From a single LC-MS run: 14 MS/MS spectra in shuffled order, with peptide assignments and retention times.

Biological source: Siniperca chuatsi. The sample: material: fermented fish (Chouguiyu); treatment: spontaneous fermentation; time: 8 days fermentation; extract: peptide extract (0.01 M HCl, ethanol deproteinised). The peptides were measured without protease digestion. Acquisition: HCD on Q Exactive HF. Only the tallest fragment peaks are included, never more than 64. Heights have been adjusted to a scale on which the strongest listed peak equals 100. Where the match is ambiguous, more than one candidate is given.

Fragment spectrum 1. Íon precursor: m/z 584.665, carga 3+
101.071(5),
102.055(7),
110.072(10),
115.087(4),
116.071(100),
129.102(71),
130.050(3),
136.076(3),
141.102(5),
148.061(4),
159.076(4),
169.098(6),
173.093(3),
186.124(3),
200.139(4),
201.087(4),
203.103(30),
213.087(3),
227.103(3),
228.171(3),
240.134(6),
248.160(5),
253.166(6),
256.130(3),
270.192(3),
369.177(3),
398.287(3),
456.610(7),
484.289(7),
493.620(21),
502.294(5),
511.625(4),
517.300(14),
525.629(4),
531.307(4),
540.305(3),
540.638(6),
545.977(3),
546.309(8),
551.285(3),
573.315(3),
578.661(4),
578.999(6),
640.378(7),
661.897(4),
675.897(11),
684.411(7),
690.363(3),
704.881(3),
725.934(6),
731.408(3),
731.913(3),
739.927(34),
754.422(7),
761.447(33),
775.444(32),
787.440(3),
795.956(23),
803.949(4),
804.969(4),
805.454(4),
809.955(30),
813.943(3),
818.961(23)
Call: LRKPEKERIEAQASP (0.99)
Interpreted peaks:
| m/z | ion |
|---|---|
| 101.071 | imm(Q) |
| 102.055 | imm(E) |
| 116.071 | y1 |
| 159.076 | internal AS |
| 173.093 | internal EA-CO |
| 201.087 | internal EA |
| 203.103 | y2 |
| 227.103 | internal PE |
| 253.166 | b2-NH3 |
| 256.130 | y3-H2O |
| 270.192 | b2 |
| 398.287 | b3 |
| 578.661 | parent-H2O(3+) |
| 578.999 | parent-H2O(3+) 13C |
| 640.378 | b10(2+) |
| 675.897 | b11(2+) |
| 731.408 | b12-NH3(2+) |
| 731.913 | b12-NH3(2+) 13C |
| 739.927 | b12(2+) |
| 775.444 | b13(2+) |
| 809.955 | b14-H2O(2+) |
| 818.961 | b14(2+) |
Elution time: 13.8 minutes

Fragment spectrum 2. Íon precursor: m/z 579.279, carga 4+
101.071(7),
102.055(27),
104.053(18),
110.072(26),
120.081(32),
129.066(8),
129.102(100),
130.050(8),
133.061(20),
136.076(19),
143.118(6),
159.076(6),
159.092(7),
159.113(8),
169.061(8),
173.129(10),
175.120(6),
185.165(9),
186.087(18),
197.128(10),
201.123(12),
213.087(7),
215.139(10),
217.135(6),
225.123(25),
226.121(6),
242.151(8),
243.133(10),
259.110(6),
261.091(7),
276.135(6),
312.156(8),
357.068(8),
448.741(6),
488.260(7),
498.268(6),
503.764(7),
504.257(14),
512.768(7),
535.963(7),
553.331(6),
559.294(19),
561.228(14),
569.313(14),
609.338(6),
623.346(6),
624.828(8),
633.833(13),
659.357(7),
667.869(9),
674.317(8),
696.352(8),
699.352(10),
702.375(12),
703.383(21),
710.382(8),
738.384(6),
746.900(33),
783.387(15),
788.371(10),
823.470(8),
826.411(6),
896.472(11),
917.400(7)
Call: KMEGDLNEMEIQLSHANRQA (0.99)
Interpreted peaks:
| m/z | ion |
|---|---|
| 101.071 | imm(Q) |
| 102.055 | imm(E) |
| 104.053 | imm(M) |
| 110.072 | imm(H) |
| 186.087 | b3-H2O(2+) |
| 448.741 | y8(2+) |
| 488.260 | y4 |
| 503.764 | y9-H2O(2+) |
| 504.257 | y9-NH3(2+) |
| 512.768 | y9(2+) |
| 559.294 | y5 |
| 561.228 | b5 |
| 569.313 | y10(2+) |
| 624.828 | y11-H2O(2+) |
| 633.833 | y11(2+) |
| 674.317 | b6 |
| 696.352 | y6 |
| 699.352 | y12(2+) |
| 783.387 | y7 |
| 788.371 | b7 |
| 896.472 | y8 |
| 917.400 | b8 |
Elution time: 44.2 minutes

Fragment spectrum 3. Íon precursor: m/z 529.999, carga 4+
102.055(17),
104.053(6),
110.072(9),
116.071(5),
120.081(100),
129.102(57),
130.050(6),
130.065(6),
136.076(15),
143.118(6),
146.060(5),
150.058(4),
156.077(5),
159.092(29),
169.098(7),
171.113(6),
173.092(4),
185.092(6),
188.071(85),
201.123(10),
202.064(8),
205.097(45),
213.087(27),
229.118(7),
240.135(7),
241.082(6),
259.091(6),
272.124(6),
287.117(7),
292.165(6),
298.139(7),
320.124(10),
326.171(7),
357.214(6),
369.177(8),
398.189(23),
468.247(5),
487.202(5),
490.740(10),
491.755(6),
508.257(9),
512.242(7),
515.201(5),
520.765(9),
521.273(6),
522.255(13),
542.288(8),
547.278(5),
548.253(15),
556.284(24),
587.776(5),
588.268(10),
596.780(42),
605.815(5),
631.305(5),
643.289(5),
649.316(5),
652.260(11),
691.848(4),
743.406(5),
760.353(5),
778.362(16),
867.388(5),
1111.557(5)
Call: YKVEEEFPDLSKHNNHM (0.99)
Interpreted peaks:
| m/z | ion |
|---|---|
| 102.055 | imm(E) |
| 104.053 | imm(M) |
| 110.072 | imm(H) |
| 120.081 | imm(F) |
| 136.076 | imm(Y) |
| 150.058 | y1 |
| 287.117 | y2 |
| 292.165 | b2 |
| 326.171 | internal PDL |
| 357.214 | internal KVE |
| 398.189 | y10(3+) |
| 487.202 | internal VEEE |
| 490.740 | y8(2+) |
| 515.201 | y4 |
| 548.253 | y9(2+) |
| 587.776 | y10-H2O(2+) |
| 588.268 | y10-NH3(2+) |
| 596.780 | y10(2+) |
| 631.305 | b5-H2O |
| 649.316 | b5 |
| 652.260 | y5 |
| 760.353 | b6-H2O |
| 778.362 | b6 |
| 867.388 | y7 |
Elution time: 35.1 minutes

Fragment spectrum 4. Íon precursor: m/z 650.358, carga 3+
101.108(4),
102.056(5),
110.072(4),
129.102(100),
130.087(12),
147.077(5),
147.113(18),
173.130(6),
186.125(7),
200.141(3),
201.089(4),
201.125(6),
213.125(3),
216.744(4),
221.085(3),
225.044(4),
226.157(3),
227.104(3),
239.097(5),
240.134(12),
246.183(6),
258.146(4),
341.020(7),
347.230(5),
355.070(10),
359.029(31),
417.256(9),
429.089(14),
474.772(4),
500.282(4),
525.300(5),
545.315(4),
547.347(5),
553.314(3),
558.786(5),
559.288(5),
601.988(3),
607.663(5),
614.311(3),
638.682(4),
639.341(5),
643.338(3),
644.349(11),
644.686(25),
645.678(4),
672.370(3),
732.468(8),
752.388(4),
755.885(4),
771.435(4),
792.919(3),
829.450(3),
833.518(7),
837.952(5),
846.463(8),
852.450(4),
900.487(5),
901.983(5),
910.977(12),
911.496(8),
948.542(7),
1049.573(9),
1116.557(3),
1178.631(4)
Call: KEGGKATVETDTGKTVTVK (0.99)
Interpreted peaks:
| m/z | ion |
|---|---|
| 101.108 | a1 |
| 102.056 | imm(E) |
| 129.102 | y1-H2O |
| 130.087 | y1-NH3 |
| 147.113 | y1 |
| 173.130 | internal TV-CO |
| 186.125 | internal GK |
| 200.141 | internal KA |
| 201.125 | internal TV |
| 240.134 | b2-H2O |
| 246.183 | y2 |
| 258.146 | b2 |
| 347.230 | y3 |
| 417.256 | y8(2+) |
| 474.772 | y9(2+) |
| 500.282 | b5 |
| 525.300 | y10(2+) |
| 547.347 | y5 |
| 553.314 | b6-H2O |
| 558.786 | b11(2+) |
| 559.288 | b11(2+) 13C |
| 607.663 | y18(3+) |
| 639.341 | y12(2+) |
| 644.349 | parent-H2O(3+) |
| 644.686 | parent-NH3(3+) |
| 672.370 | b7 |
| 732.468 | y7 |
| 752.388 | b15(2+) |
| 771.435 | b8 |
| 792.919 | b16-H2O(2+) |
| 833.518 | y8 |
| 837.952 | y17-NH3(2+) |
| 846.463 | y17(2+) |
| 852.450 | b17(2+) |
| 900.487 | b9 |
| 901.983 | b18(2+) |
| 910.977 | y18(2+) |
| 948.542 | y9 |
| 1049.573 | y10 |
| 1116.557 | b11 |
| 1178.631 | y11 |
Elution time: 10.1 minutes

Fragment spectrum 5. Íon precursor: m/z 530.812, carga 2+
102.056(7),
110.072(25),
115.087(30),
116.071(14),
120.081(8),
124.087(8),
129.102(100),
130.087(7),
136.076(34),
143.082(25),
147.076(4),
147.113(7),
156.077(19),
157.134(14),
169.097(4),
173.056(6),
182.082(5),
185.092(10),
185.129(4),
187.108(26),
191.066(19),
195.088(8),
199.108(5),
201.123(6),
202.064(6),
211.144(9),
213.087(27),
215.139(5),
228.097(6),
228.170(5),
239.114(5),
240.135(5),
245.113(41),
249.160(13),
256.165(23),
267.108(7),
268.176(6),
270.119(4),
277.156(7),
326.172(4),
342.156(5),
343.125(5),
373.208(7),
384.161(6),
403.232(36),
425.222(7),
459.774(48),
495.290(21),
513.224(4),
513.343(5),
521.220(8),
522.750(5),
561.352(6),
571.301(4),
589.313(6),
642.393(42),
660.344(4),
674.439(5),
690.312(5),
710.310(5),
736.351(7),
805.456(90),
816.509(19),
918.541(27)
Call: AALYLRKPE (0.99)
Interpreted peaks:
| m/z | ion |
|---|---|
| 102.056 | imm(E) |
| 115.087 | a2 |
| 136.076 | imm(Y) |
| 143.082 | b2 |
| 157.134 | internal AL-CO |
| 185.129 | internal AL |
| 228.170 | a3 |
| 245.113 | y2 |
| 249.160 | internal LY-CO |
| 256.165 | b3 |
| 277.156 | internal LY |
| 373.208 | y3 |
| 403.232 | y6(2+) |
| 459.774 | y7(2+) |
| 495.290 | y8(2+) |
| 561.352 | internal YLRK |
| 642.393 | y5 |
| 805.456 | y6 |
| 816.509 | b7 |
| 918.541 | y7 |
Elution time: 20.7 minutes

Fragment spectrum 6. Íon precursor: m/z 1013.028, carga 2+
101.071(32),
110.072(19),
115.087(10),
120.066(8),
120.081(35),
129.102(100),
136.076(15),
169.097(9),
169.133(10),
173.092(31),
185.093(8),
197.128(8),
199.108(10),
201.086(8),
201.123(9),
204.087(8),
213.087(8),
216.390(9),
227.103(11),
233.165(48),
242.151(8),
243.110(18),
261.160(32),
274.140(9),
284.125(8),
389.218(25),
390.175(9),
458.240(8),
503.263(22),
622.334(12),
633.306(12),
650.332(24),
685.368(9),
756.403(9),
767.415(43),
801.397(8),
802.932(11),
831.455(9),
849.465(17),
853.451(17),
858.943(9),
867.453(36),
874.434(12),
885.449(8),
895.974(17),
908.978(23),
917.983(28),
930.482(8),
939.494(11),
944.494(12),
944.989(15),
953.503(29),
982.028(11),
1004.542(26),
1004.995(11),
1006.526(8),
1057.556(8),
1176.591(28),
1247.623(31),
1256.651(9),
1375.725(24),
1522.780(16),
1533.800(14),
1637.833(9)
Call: FLQNFKAGARALTDAETAT (0.99)
Interpreted peaks:
| m/z | ion |
|---|---|
| 101.071 | imm(Q) |
| 120.066 | y1 |
| 120.081 | imm(F) |
| 173.092 | y2-H2O |
| 201.086 | internal AE |
| 233.165 | a2 |
| 242.151 | internal LQ |
| 243.110 | internal QN |
| 261.160 | b2 |
| 274.140 | y3-H2O |
| 389.218 | b3 |
| 390.175 | internal QNF |
| 503.263 | b4 |
| 622.334 | a5 |
| 633.306 | b5-NH3 |
| 650.332 | b5 |
| 767.415 | b14(2+) |
| 802.932 | b15(2+) |
| 831.455 | b7-H2O |
| 849.465 | b7 |
| 858.943 | b16-NH3(2+) |
| 867.453 | b16(2+) |
| 874.434 | y17-NH3(2+) |
| 908.978 | b17-H2O(2+) |
| 917.983 | b17(2+) |
| 930.482 | y18-H2O(2+) |
| 939.494 | y18(2+) |
| 944.494 | b18-H2O(2+) |
| 944.989 | b18-NH3(2+) |
| 953.503 | b18(2+) |
| 1176.591 | y12 |
| 1247.623 | y13 |
| 1375.725 | y14 |
| 1522.780 | y15 |
| 1533.800 | b14 |
Elution time: 46.4 minutes

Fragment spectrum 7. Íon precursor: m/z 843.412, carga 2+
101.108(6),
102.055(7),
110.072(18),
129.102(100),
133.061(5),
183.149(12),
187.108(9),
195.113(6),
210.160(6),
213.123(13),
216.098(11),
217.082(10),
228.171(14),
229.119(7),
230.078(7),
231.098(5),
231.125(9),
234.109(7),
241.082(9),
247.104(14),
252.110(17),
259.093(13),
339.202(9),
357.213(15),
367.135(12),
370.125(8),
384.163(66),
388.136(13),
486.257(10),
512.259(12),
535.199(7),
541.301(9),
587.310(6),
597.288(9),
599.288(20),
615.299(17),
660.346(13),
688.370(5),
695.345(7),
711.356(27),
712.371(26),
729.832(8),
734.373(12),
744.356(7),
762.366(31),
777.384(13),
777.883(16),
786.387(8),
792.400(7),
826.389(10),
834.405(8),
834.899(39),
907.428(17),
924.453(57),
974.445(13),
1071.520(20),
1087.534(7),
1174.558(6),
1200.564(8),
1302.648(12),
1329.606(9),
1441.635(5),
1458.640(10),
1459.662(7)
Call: KVEEEFPDLSKHNN (0.99)
Interpreted peaks:
| m/z | ion |
|---|---|
| 101.108 | a1 |
| 102.055 | imm(E) |
| 110.072 | imm(H) |
| 133.061 | y1 |
| 210.160 | b2-H2O |
| 228.171 | b2 |
| 229.119 | internal VE |
| 230.078 | y2-NH3 |
| 231.098 | internal EE-CO |
| 241.082 | internal EE-H2O |
| 247.104 | y2 |
| 252.110 | internal HN |
| 259.093 | internal EE |
| 339.202 | b3-H2O |
| 357.213 | b3 |
| 367.135 | y3-NH3 |
| 370.125 | internal EEE-H2O |
| 384.163 | y3 |
| 388.136 | internal EEE |
| 486.257 | b4 |
| 512.259 | y4 |
| 541.301 | internal PDLSK |
| 597.288 | b5-H2O |
| 599.288 | y5 |
| 615.299 | b5 |
| 695.345 | y6-NH3 |
| 711.356 | b12-H2O(2+) |
| 712.371 | y6 |
| 729.832 | y12(2+) |
| 734.373 | a6 |
| 744.356 | b6-H2O |
| 762.366 | b6 |
| 777.384 | b13(2+) |
| 777.883 | b13(2+) 13C |
| 834.405 | parent-H2O(2+) |
| 834.899 | parent-NH3(2+) |
| 907.428 | y8-NH3 |
| 924.453 | y8 |
| 974.445 | b8 |
| 1071.520 | y9 |
| 1087.534 | b9 |
| 1174.558 | b10 |
| 1200.564 | y10 |
| 1302.648 | b11 |
| 1329.606 | y11 |
| 1441.635 | y12-NH3 |
| 1458.640 | y12 |
Elution time: 25.6 minutes

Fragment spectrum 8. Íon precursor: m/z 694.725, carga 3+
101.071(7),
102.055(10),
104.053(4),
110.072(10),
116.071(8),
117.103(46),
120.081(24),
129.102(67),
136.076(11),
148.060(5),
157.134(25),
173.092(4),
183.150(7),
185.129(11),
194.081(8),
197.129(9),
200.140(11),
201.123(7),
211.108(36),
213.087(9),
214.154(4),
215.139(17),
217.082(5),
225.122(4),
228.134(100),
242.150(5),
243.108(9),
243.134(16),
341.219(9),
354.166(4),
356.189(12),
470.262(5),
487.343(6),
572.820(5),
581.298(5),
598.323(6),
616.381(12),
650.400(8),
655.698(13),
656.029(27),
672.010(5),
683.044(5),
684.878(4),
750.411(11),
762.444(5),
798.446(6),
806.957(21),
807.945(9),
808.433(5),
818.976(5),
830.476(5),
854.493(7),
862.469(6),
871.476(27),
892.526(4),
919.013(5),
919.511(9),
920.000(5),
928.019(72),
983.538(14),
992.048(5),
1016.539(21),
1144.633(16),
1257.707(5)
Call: VQLELNQIKGEVDRKLAE (0.99)
Interpreted peaks:
| m/z | ion |
|---|---|
| 101.071 | imm(Q) |
| 102.055 | imm(E) |
| 148.060 | y1 |
| 157.134 | internal LA-CO |
| 185.129 | internal LA |
| 200.140 | a2 |
| 211.108 | b2-NH3 |
| 214.154 | internal QL-CO |
| 215.139 | internal LE-CO |
| 225.122 | internal LE-H2O |
| 228.134 | b2 |
| 242.150 | internal QL |
| 243.108 | internal NQ |
| 243.134 | internal LE |
| 341.219 | b3 |
| 470.262 | b4 |
| 572.820 | y10(2+) |
| 616.381 | y5 |
| 684.878 | y12-NH3(2+) |
| 750.411 | y13(2+) |
| 798.446 | y14-NH3(2+) |
| 806.957 | y14(2+) |
| 830.476 | y7 |
| 862.469 | y15-H2O(2+) |
| 871.476 | y15(2+) |
| 919.013 | y16-H2O(2+) |
| 919.511 | y16-NH3(2+) |
| 928.019 | y16(2+) |
| 983.538 | y17-NH3(2+) |
| 992.048 | y17(2+) |
| 1016.539 | y9 |
| 1144.633 | y10 |
| 1257.707 | y11 |
Elution time: 47.3 minutes

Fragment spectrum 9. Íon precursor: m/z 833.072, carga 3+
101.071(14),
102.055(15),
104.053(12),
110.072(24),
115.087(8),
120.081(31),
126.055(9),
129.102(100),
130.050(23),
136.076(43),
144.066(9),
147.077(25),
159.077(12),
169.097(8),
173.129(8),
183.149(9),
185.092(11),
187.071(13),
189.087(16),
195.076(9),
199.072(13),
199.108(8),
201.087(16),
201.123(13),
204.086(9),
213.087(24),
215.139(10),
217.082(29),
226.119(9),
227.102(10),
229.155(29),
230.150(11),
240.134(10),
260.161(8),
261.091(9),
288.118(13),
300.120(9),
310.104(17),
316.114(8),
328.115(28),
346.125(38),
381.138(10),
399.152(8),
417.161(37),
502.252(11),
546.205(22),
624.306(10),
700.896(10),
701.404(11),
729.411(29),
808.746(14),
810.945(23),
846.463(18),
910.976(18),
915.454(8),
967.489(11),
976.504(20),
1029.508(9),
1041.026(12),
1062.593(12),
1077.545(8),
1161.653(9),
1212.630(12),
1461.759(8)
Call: (+42.01)-STDAEMEAYGPAAVYLRKPEKE (0.99)
Interpreted peaks:
| m/z | ion |
|---|---|
| 102.055 | a1 |
| 104.053 | imm(M) |
| 130.050 | b1 |
| 136.076 | imm(Y) |
| 159.077 | internal DA-CO |
| 169.097 | internal PA |
| 187.071 | internal DA |
| 189.087 | internal TD-CO |
| 199.072 | internal TD-H2O |
| 199.108 | internal PE-CO |
| 201.087 | internal AE |
| 213.087 | b2-H2O |
| 217.082 | internal TD |
| 226.119 | internal GPA |
| 227.102 | internal PE |
| 240.134 | internal PAA |
| 261.091 | internal EM |
| 288.118 | internal TDA |
| 316.114 | internal DAE |
| 328.115 | b3-H2O |
| 346.125 | b3 |
| 399.152 | b4-H2O |
| 417.161 | b4 |
| 502.252 | y4 |
| 546.205 | b5 |
| 700.896 | y12(2+) |
| 701.404 | y12(2+) 13C |
| 729.411 | y13(2+) |
| 810.945 | y14(2+) |
| 846.463 | y15(2+) |
| 910.976 | y16(2+) |
| 967.489 | y17-H2O(2+) |
| 976.504 | y17(2+) |
| 1041.026 | y18(2+) |
| 1062.593 | y8 |
| 1161.653 | y9 |
Elution time: 53.7 minutes

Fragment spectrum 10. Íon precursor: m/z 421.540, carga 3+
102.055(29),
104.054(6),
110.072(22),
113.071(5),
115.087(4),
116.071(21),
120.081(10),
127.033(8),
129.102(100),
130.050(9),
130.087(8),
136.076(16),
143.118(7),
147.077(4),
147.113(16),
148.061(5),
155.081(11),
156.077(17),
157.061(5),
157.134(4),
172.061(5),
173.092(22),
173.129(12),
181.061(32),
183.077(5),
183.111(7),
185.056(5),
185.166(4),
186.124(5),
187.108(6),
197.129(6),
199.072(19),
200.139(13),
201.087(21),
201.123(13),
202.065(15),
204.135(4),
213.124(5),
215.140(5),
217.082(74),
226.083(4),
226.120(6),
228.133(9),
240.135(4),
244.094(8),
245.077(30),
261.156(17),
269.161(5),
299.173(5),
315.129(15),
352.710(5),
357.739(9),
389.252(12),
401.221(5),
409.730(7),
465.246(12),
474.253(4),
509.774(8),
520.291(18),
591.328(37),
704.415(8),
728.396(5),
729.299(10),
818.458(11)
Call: DEAENLAMKGGK (0.99)
Interpreted peaks:
| m/z | ion |
|---|---|
| 102.055 | imm(E) |
| 104.054 | imm(M) |
| 129.102 | y1-H2O |
| 130.087 | y1-NH3 |
| 147.113 | y1 |
| 186.124 | y2-H2O |
| 187.108 | y2-NH3 |
| 204.135 | y2 |
| 217.082 | a2 |
| 245.077 | b2 |
| 261.156 | y3 |
| 299.173 | internal NLA |
| 315.129 | internal AEN |
| 352.710 | y7(2+) |
| 389.252 | y4 |
| 401.221 | y8-NH3(2+) |
| 409.730 | y8(2+) |
| 465.246 | y9-H2O(2+) |
| 474.253 | y9(2+) |
| 509.774 | y10(2+) |
| 520.291 | y5 |
| 591.328 | y6 |
| 704.415 | y7 |
| 818.458 | y8 |
Elution time: 18.9 minutes

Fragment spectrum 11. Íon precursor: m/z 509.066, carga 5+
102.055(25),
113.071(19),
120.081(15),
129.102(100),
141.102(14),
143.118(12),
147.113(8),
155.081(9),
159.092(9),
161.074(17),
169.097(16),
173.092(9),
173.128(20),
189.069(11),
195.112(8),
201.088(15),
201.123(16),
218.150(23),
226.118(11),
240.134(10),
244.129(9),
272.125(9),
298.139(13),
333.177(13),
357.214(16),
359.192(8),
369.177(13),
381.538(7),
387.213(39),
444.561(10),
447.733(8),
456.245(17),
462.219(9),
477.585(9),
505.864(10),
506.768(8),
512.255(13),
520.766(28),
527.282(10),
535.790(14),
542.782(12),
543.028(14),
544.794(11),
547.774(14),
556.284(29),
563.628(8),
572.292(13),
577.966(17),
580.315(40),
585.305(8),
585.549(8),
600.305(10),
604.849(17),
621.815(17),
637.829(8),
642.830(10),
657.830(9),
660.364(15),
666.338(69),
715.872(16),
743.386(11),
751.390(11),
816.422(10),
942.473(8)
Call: KEVKEEPAEAVGDWRKNIEDKA (0.99)
Interpreted peaks:
| m/z | ion |
|---|---|
| 102.055 | imm(E) |
| 141.102 | internal PA-CO |
| 159.092 | imm(W) |
| 169.097 | internal PA |
| 173.092 | internal AE-CO |
| 201.088 | internal AE |
| 201.123 | y2-NH3 |
| 218.150 | y2 |
| 240.134 | b2-H2O |
| 244.129 | internal DK |
| 272.125 | internal AEA |
| 298.139 | internal EPA |
| 333.177 | y3 |
| 357.214 | b3 |
| 369.177 | internal PAEA |
| 387.213 | y9(3+) |
| 444.561 | y11(3+) |
| 447.733 | b8-NH3(2+) |
| 456.245 | b8(2+) |
| 462.219 | y4 |
| 477.585 | y12(3+) |
| 512.255 | b9-NH3(2+) |
| 520.766 | b9(2+) |
| 547.774 | b10-NH3(2+) |
| 556.284 | b10(2+) |
| 580.315 | y9(2+) |
| 600.305 | y16(3+) |
| 637.829 | y10(2+) |
| 657.830 | y11-NH3(2+) |
| 666.338 | y11(2+) |
| 715.872 | y12(2+) |
| 743.386 | b6 |
| 751.390 | y13(2+) |
Elution time: 35.8 minutes

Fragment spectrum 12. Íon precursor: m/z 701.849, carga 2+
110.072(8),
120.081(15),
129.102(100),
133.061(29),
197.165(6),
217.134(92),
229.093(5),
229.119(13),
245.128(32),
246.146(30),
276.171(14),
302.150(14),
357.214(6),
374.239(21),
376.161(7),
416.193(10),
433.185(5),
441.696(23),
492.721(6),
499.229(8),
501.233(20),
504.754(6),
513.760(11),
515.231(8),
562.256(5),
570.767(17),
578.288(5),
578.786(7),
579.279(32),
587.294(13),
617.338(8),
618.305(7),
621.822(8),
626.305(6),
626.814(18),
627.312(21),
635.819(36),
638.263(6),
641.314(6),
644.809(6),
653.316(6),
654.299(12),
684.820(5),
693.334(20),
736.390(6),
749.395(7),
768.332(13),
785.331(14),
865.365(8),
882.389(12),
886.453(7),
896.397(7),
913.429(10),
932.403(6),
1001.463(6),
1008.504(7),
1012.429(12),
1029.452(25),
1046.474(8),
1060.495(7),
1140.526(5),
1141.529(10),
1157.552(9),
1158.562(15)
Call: PFGNTHNNFKLN (0.99)
Interpreted peaks:
| m/z | ion |
|---|---|
| 110.072 | imm(H) |
| 120.081 | imm(F) |
| 133.061 | y1 |
| 217.134 | a2 |
| 229.093 | internal NN |
| 229.119 | y2-NH3 |
| 245.128 | b2 |
| 246.146 | y2 |
| 276.171 | internal FK |
| 302.150 | b3 |
| 357.214 | y3-NH3 |
| 374.239 | y3 |
| 376.161 | b7-NH3(2+) |
| 416.193 | b4 |
| 433.185 | b8-NH3(2+) |
| 441.696 | b8(2+) |
| 499.229 | b5-H2O |
| 515.231 | b9(2+) |
| 570.767 | b10-NH3(2+) |
| 579.279 | b10(2+) |
| 626.305 | a6 |
| 626.814 | b11-H2O(2+) |
| 627.312 | b11-NH3(2+) |
| 635.819 | b11(2+) |
| 644.809 | y11-NH3(2+) |
| 653.316 | y11(2+) |
| 654.299 | b6 |
| 693.334 | parent-NH3(2+) |
| 749.395 | y6 |
| 865.365 | b8-NH3 |
| 882.389 | b8 |
| 886.453 | y7 |
| 1001.463 | a9 |
| 1012.429 | b9-NH3 |
| 1029.452 | b9 |
| 1140.526 | b10-NH3 |
| 1141.529 | y10-NH3 |
| 1157.552 | b10 |
| 1158.562 | y10 |
Elution time: 29.2 minutes

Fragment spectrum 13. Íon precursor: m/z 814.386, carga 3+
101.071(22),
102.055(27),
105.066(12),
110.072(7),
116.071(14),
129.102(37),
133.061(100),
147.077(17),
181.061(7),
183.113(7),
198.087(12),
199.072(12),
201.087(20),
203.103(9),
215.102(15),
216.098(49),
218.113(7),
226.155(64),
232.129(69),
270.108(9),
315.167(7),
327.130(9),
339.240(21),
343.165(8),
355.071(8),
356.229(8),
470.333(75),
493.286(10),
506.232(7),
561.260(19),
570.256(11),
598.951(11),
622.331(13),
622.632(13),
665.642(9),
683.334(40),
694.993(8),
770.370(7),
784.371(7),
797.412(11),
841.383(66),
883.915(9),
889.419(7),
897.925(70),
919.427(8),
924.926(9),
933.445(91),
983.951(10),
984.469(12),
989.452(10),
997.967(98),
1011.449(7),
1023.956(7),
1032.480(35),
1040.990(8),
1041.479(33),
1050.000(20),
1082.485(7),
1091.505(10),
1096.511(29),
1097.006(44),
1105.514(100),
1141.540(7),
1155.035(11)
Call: KVQHEMEEAQERADIAESQVN (0.99)
Interpreted peaks:
| m/z | ion |
|---|---|
| 101.071 | imm(Q) |
| 102.055 | imm(E) |
| 110.072 | imm(H) |
| 133.061 | y1 |
| 198.087 | internal SQ-H2O |
| 201.087 | internal EA |
| 215.102 | y2-NH3 |
| 216.098 | internal SQ |
| 232.129 | y2 |
| 315.167 | internal SQV |
| 343.165 | y3-NH3 |
| 356.229 | b3 |
| 493.286 | b4 |
| 506.232 | b8(2+) |
| 622.331 | b5 |
| 841.383 | b14(2+) |
| 889.419 | b15-NH3(2+) |
| 897.925 | b15(2+) |
| 924.926 | b16-NH3(2+) |
| 933.445 | b16(2+) |
| 989.452 | b17-NH3(2+) |
| 997.967 | b17(2+) |
| 1011.449 | b8 |
| 1032.480 | b18-H2O(2+) |
| 1041.479 | b18(2+) |
| 1082.485 | b9 |
| 1096.511 | b19-H2O(2+) |
| 1097.006 | b19-NH3(2+) |
| 1105.514 | b19(2+) |
| 1155.035 | b20(2+) |
Elution time: 32.7 minutes

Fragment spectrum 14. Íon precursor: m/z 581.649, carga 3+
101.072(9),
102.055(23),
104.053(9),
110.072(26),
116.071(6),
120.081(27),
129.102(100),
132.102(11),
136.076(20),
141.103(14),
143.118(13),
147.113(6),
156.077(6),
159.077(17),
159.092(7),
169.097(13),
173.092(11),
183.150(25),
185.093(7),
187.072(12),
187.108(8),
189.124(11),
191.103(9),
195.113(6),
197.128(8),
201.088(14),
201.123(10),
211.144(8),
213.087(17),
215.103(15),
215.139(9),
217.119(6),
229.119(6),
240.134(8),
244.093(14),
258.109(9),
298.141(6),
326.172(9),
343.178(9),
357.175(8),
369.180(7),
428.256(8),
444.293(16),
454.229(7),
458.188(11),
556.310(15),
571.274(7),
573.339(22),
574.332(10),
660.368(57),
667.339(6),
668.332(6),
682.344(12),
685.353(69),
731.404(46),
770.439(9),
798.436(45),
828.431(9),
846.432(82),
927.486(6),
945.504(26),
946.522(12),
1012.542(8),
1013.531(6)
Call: KVAEQELVDASERVGL (0.99)
Interpreted peaks:
| m/z | ion |
|---|---|
| 101.072 | imm(Q) |
| 102.055 | imm(E) |
| 132.102 | y1 |
| 141.103 | b3-H2O(2+) |
| 159.077 | internal AS |
| 173.092 | internal AE-CO |
| 187.072 | internal DA |
| 187.108 | internal VD-CO |
| 189.124 | y2 |
| 201.088 | internal AE |
| 211.144 | b2-NH3 |
| 215.103 | internal VD |
| 258.109 | internal EQ |
| 343.178 | b6(2+) |
| 444.293 | y4 |
| 458.188 | internal AEQE |
| 556.310 | b5 |
| 573.339 | y5 |
| 660.368 | y6 |
| 667.339 | b6-H2O |
| 668.332 | b6-NH3 |
| 685.353 | b6 |
| 731.404 | y7 |
| 770.439 | a7 |
| 798.436 | b7 |
| 846.432 | y8 |
| 927.486 | y9-H2O |
| 945.504 | y9 |
| 1012.542 | b9 |
Elution time: 49.1 minutes